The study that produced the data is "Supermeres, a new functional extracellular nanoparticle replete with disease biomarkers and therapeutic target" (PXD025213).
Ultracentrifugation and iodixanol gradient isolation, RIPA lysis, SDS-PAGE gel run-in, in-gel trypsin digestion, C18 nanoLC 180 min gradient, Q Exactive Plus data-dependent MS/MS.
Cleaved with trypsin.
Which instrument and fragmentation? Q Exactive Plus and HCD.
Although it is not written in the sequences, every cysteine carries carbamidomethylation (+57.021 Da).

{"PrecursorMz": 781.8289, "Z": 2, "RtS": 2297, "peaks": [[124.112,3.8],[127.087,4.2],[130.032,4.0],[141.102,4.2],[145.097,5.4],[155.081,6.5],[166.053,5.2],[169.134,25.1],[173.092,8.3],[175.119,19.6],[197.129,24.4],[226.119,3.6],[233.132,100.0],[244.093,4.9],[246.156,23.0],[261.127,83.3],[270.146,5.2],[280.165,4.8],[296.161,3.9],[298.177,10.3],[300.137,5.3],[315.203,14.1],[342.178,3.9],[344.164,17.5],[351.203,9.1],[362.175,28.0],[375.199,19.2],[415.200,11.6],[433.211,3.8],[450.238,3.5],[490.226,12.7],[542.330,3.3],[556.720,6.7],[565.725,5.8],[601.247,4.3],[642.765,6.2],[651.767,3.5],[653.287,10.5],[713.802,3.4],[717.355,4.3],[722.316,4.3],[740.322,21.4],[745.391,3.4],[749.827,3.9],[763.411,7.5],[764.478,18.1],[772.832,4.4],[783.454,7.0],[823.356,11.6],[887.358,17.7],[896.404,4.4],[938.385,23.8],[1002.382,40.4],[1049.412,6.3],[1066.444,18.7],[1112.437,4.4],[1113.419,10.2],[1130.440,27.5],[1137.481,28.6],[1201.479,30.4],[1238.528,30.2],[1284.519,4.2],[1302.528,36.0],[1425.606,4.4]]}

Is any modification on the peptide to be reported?
Reportable modification: yes; oxidation on M1 and oxidation on M7.

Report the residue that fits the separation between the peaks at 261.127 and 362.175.
The separation is 101.048, consistent with threonine (T) at residue mass 101.048.

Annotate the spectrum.
145.097,internal TA-CO
155.081,internal TA-H2O
173.092,internal TA
175.119,y1
197.129,b2-CH4SO
233.132,a2
244.093,internal QD
246.156,y2
261.127,b2
298.177,b3-CH4SO
344.164,b3-H2O
362.175,b3
375.199,y3
415.200,b4-H2O
433.211,b4
490.226,y4
556.720,y9-H2O 2+
565.725,y9 2+
601.247,y10 2+
642.765,y11-H2O 2+
651.767,y11 2+
653.287,y5
722.316,y6-H2O
740.322,y6
749.827,parent-CH4SO 2+
823.356,y7-CH4SO
887.358,y7
938.385,y8-CH4SO
1002.382,y8
1066.444,y9-CH4SO
1112.437,y9-H2O
1113.419,y9-NH3
1130.440,y9
1137.481,y10-CH4SO
1201.479,y10
1238.528,y11-CH4SO
1284.519,y11-H2O
1302.528,y11

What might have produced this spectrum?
{"M[Oxidation]LTAQDM[Oxidation]SYDEAR": "99%"}

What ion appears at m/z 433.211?
m/z 433.211 is due to b4, that is, the first 4 residues (MLTA), charge 1+.